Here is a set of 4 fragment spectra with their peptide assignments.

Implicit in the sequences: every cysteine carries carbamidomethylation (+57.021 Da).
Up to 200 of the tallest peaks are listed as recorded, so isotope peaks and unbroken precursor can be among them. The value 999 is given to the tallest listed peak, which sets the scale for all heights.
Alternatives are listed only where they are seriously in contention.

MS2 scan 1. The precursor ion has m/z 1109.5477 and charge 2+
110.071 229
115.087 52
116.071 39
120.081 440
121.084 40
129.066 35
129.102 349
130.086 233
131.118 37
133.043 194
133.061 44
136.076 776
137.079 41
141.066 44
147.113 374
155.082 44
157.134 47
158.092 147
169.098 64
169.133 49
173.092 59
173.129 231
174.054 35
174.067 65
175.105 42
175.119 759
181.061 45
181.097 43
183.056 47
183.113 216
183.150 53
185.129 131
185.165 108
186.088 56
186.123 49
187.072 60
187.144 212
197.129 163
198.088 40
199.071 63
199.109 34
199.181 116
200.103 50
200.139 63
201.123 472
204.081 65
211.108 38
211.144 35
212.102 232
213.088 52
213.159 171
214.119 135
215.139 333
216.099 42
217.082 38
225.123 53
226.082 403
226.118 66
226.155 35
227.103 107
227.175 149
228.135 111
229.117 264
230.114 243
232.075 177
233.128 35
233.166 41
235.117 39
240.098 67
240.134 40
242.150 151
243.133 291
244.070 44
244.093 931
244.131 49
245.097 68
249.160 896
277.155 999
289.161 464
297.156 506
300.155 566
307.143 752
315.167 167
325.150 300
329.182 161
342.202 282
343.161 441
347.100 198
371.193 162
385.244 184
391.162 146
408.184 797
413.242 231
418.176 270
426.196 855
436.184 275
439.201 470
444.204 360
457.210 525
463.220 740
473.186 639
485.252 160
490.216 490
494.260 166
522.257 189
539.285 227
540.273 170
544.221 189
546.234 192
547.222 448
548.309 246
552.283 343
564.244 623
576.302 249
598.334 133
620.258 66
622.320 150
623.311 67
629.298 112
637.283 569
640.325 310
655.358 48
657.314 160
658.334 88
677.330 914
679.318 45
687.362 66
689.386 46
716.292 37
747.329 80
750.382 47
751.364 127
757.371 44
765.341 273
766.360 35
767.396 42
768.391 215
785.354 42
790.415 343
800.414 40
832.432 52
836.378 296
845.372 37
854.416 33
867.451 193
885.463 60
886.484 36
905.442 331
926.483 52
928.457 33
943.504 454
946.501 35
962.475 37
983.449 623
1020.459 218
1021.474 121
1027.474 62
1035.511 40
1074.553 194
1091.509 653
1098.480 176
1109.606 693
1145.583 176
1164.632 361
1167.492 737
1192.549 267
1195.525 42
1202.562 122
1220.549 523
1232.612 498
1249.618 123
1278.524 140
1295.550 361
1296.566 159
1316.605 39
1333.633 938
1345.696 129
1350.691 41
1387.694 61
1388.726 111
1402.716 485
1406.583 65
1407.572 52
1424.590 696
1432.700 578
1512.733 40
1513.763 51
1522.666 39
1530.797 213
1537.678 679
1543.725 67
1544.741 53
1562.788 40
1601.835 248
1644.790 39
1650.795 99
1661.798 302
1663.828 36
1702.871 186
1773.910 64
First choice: ENVTLTQVLEADDILQECK 99%
Elemental formula: C93H156N24O36S
Bond coverage: 17 of 18
Residues whose order the peaks leave open: E1-N2
Assignments: y1-H2O+ = 129.102, y1-NH3+ = 130.086, imm. C(cam) = 133.043, y1+ = 147.113, a2+ = 216.099, b2-H2O+ = 226.082, b2+ = 244.093, b2+ isotope = 245.097, y2+ = 307.143, a3+ = 315.167, b3-H2O+ = 325.150, int. TQV = 329.182, int. VLE = 342.202, b3+ = 343.161, int. LQE = 371.193, int. VLEA = 413.242, y3-H2O+ = 418.176, b4-H2O+ = 426.196, y3+ = 436.184, b4+ = 444.204, b5-H2O+ = 539.285, b5-NH3+ = 540.273, y4-H2O+ = 546.234, y4-NH3+ = 547.222, y4+ = 564.244, b6-H2O+ = 640.325, b6+ = 658.334, y5+ = 677.330, b7-H2O+ = 768.391, y6+ = 790.415, b8-H2O+ = 867.451, b8+ = 885.463, y7+ = 905.442, y8+ = 1020.459, y9+ = 1091.509, y10+ = 1220.549, y11-NH3+ = 1316.605, y11+ = 1333.633, y12+ = 1432.700, y13-NH3+ = 1543.725, y13-NH3+ isotope = 1544.741, y14-NH3+ = 1644.790, y14+ = 1661.798

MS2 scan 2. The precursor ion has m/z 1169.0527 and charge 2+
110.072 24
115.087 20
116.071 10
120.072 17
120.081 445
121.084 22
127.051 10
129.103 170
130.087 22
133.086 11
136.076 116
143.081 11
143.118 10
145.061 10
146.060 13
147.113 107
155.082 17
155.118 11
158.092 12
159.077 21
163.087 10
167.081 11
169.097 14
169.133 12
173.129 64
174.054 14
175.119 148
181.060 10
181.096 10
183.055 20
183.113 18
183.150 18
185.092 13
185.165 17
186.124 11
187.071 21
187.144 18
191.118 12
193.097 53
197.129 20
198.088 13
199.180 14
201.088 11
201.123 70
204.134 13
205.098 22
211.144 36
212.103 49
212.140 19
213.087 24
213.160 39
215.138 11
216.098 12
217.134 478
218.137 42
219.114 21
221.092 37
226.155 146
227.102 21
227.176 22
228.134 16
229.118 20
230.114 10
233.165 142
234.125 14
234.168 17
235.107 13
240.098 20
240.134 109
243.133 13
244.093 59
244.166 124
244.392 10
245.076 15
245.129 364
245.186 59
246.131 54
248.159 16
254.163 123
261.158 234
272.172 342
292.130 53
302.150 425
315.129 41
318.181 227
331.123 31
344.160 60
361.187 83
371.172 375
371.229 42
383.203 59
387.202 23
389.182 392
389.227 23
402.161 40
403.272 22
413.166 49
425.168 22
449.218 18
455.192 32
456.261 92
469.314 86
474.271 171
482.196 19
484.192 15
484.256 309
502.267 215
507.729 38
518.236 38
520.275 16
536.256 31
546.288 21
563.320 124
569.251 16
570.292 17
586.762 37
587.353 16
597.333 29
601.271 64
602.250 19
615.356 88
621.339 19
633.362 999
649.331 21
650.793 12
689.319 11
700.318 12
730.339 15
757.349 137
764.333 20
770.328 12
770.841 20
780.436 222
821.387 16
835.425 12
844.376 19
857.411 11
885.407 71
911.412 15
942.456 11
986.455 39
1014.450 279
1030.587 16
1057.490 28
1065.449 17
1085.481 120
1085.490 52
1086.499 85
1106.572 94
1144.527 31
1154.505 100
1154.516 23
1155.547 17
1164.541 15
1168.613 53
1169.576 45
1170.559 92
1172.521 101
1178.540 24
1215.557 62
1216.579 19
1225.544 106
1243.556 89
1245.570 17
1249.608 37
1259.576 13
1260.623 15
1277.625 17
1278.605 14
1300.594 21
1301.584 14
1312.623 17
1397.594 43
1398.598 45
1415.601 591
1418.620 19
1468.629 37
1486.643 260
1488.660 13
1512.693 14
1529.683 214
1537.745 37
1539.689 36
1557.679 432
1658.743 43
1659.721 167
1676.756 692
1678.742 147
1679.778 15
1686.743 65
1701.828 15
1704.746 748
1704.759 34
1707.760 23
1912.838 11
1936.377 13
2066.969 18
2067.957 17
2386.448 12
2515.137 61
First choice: RPETGSEQEASAGDAAFPFGSLL 99%
Elemental formula: C101H153N27O37
Bond coverage: 15 of 22
Residues whose order the peaks leave open: R1-P2, G5-E7, P18-S21
Assignments: int. AA-CO = 115.087, imm. F = 120.081, imm. F isotope = 121.084, int. GS-H2O = 127.051, int. AA = 143.081, int. GS = 145.061, int. TG = 159.077, int. SL-CO = 173.129, int. SL-H2O = 183.113, int. DA = 187.071, int. AF-CO = 191.118, int. SAG-H2O = 198.088, int. EA = 201.088, int. SL = 201.123, int. FG = 205.098, int. ASA-H2O = 212.103, int. SAG = 216.098, int. FP-CO = 217.134, int. FP-CO isotope = 218.137, int. AF = 219.114, int. PE = 227.102, y2-H2O+ = 227.176, int. ASA = 230.114, int. AGD = 244.093, int. FP = 245.129, y2+ = 245.186, int. FP isotope = 246.131, b2+ = 254.163, int. FGS = 292.130, int. PFG = 302.150, int. AGDA = 315.129, int. SAGD = 331.123, y4-H2O+ = 371.229, b3+ = 383.203, int. AAFP = 387.202, int. PFGS = 389.182, int. GSEQ = 402.161, int. FPFG = 449.218, b4+ = 484.256, int. PFGSL = 502.267, b11++ = 586.762, y6-H2O+ = 615.356, y6+ = 633.362, b13++ = 650.793, b7+ = 757.349, y7+ = 780.436, a8+ = 857.411, b8+ = 885.407, a9+ = 986.455, b9+ = 1014.450, a10+ = 1057.490, b10+ = 1085.481, a11+ = 1144.527, b11-H2O+ = 1154.505, b11+ = 1172.521, a12+ = 1215.557, b12-H2O+ = 1225.544, b12+ = 1243.556, b14-H2O+ = 1397.594, b14-H2O+ isotope = 1398.598, b14+ = 1415.601, b15-H2O+ = 1468.629, b15+ = 1486.643, a16+ = 1529.683, b16+ = 1557.679, a17+ = 1676.756, b17-H2O+ = 1686.743, b17+ = 1704.746

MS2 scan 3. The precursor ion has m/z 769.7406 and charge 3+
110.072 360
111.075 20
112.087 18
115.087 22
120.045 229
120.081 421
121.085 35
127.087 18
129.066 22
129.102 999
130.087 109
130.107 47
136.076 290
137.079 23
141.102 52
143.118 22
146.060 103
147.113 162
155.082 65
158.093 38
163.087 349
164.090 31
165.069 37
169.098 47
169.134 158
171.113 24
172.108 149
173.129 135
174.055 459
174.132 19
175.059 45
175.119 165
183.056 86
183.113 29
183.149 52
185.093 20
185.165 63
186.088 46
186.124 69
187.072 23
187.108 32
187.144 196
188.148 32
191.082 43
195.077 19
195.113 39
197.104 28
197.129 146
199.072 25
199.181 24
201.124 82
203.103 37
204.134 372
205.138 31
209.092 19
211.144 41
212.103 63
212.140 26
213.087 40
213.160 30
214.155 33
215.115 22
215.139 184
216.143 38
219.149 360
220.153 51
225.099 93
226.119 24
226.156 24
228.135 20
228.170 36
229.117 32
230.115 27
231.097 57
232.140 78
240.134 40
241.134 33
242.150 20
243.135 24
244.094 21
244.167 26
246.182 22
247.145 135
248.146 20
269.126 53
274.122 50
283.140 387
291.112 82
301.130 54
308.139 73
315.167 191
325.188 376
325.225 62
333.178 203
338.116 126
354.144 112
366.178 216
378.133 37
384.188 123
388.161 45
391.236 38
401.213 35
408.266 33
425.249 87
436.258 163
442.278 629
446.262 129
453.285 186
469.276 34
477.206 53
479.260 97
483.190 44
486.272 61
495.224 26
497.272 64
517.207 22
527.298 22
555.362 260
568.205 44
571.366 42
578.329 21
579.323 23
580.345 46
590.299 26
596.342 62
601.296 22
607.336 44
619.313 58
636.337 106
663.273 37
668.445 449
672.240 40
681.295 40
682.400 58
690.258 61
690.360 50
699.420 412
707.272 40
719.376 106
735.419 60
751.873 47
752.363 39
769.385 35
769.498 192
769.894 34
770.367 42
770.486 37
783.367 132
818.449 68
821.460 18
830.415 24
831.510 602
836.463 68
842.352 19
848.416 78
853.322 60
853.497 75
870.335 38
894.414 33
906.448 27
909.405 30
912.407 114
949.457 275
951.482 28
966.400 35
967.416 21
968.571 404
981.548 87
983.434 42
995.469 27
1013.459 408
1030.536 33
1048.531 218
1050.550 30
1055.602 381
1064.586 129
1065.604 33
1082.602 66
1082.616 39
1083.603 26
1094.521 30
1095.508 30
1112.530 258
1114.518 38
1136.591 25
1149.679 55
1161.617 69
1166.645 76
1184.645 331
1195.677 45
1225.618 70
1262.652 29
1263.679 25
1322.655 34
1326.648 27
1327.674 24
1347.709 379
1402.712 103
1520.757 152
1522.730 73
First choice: FVKPVQPGQTLVTEM(+15.99)W(+3.99)LEGK 90%
Elemental formula: C105H167N25O31S
Bond coverage: 15 of 19
Residues whose order the peaks leave open: F1-V2, K3-V5, P7-G8
Assignments: imm. F = 120.081, imm. F isotope = 121.085, y1-H2O+ = 129.102, y1-NH3+ = 130.087, y1-H2O+ isotope = 130.107, y1+ = 147.113, y2-H2O+ = 186.124, y2-NH3+ = 187.108, y2+ = 204.134, y2+ isotope = 205.138, a2+ = 219.149, a2+ isotope = 220.153, b4-NH3++ = 228.135, b2+ = 247.145, b2+ isotope = 248.146, int. QPG = 283.140, y3-H2O+ = 315.167, int. PVQ = 325.188, int. VKP = 325.225, y3+ = 333.178, int. TEM(+15.99) = 378.133, int. PGQT = 384.188, y4+ = 446.262, int. KPVQ = 453.285, int. PVQPG = 479.260, int. PGQTL = 497.272, int. TEM(+15.99)W(+3.99) = 568.205, b5+ = 571.366, int. PGQTLV = 596.342, y5-NH3+ = 619.313, y5+ = 636.337, b6-NH3+ = 682.400, b6+ = 699.420, y6-CH4SO+ = 719.376, y6+ = 783.367, b8-NH3+ = 836.463, y7-CH4SO+ = 848.416, b8+ = 853.497, y7+ = 912.407, y8-CH4SO+ = 949.457, b9+ = 981.548, y8+ = 1013.459, y9-CH4SO+ = 1048.531, b10-H2O+ = 1064.586, b10+ = 1082.602, b10+ isotope = 1083.603, y9-H2O+ = 1094.521, y9-NH3+ = 1095.508, y9+ = 1112.530, y10-CH4SO+ = 1161.617, b11+ = 1195.677, y10+ = 1225.618

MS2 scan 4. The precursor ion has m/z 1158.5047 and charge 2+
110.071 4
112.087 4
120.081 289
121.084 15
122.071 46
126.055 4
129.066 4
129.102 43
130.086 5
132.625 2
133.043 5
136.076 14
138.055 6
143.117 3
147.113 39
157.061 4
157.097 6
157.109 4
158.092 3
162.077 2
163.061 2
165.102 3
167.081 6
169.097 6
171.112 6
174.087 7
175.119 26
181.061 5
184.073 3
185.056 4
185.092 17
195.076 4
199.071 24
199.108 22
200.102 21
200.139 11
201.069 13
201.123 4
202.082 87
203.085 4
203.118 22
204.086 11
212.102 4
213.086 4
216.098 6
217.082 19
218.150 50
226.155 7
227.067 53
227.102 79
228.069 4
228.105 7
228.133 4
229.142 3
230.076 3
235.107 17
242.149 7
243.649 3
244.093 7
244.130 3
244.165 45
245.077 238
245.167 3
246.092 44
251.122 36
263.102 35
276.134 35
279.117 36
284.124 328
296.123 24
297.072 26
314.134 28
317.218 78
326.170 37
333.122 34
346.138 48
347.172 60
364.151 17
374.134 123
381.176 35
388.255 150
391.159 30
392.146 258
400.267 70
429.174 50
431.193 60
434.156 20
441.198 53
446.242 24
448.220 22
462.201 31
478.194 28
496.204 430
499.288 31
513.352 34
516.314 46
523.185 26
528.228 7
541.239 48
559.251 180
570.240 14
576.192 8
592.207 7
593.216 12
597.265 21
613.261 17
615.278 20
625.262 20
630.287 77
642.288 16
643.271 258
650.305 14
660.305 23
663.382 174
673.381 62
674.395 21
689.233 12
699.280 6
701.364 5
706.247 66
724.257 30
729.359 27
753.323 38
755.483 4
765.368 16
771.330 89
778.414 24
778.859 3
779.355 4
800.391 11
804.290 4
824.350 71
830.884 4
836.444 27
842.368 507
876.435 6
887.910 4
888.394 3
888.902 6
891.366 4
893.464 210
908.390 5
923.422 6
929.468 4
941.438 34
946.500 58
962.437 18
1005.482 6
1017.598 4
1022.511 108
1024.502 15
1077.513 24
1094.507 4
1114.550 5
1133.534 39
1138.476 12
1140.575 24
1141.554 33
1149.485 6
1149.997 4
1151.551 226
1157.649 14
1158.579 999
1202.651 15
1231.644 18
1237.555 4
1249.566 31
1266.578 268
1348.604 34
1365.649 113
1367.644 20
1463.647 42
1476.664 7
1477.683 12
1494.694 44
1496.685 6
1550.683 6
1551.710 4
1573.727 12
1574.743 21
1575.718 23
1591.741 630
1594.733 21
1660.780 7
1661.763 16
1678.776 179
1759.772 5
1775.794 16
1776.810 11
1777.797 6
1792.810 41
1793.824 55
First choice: EDFMNSPEVDEEGYCIRPK at M+1 99%
Elemental formula: C98H147N25O36S2
Bond coverage: 17 of 18
Residues whose order the peaks leave open: E1-D2
Assignments: imm. R-NH3 = 112.087, imm. F = 120.081, imm. F isotope = 121.084, y1-H2O+ = 129.102, y1-NH3+ = 130.086, imm. C(cam) = 133.043, imm. Y = 136.076, y1+ = 147.113, int. SP-CO = 157.097, int. SP-H2O = 167.081, int. NS-CO = 174.087, int. NS-H2O = 184.073, int. SP = 185.092, int. PE-CO = 199.108, int. NS = 202.082, int. NS isotope = 203.085, a2+ = 217.082, y2-H2O+ = 226.155, b2-H2O+ = 227.067, int. PE = 227.102, b2-H2O+ isotope = 228.069, int. PE isotope = 228.105, int. DF-CO = 235.107, y2+ = 244.165, b2+ = 245.077, y2+ isotope = 245.167, int. MN = 246.092, int. FM-CO = 251.122, int. DF = 263.102, int. FM = 279.117, int. SPE-H2O = 296.123, int. SPE = 314.134, int. PEV = 326.170, int. MNS = 333.122, a3+ = 364.151, b3-H2O+ = 374.134, b3+ = 392.146, y3+ = 400.267, int. PEVD = 441.198, y4+ = 513.352, b4+ = 523.185, int. PEVDE = 570.240, y5+ = 673.381, int. PEVDEE = 699.280, b6-H2O+ = 706.247, b6+ = 724.257, b7-NH3+ = 804.290, y14-H2O++ = 830.884, y6+ = 836.444, y7-NH3+ = 876.435, y15-H2O++ = 887.910, y15-NH3++ = 888.394, y15-NH3++ isotope = 888.902, y7+ = 893.464, y16++ = 962.437, y8-NH3+ = 1005.482, y8+ = 1022.511, y9-H2O+ = 1133.534, precursor-NH3++ = 1149.485, y9+ = 1151.551, y10+ = 1266.578, y11+ = 1365.649, y12-H2O+ = 1476.664, y12+ = 1494.694, y13-H2O+ = 1573.727, y13-H2O+ isotope = 1574.743, y13+ = 1591.741, y14-H2O+ = 1660.780, y14-NH3+ = 1661.763, y14+ = 1678.776, y15-NH3+ = 1775.794, y15-NH3+ isotope = 1776.810, y15+ = 1792.810, y15+ isotope = 1793.824

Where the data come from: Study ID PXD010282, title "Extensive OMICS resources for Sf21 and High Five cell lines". Organisms in this study: Spodoptera frugiperda and Trichoplusia ni. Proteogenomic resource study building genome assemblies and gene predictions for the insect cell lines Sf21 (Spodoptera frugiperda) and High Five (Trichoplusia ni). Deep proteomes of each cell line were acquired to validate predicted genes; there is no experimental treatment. The protease here was trypsin. Fragments with a clear isotope pattern were recalculated as singly charged ions.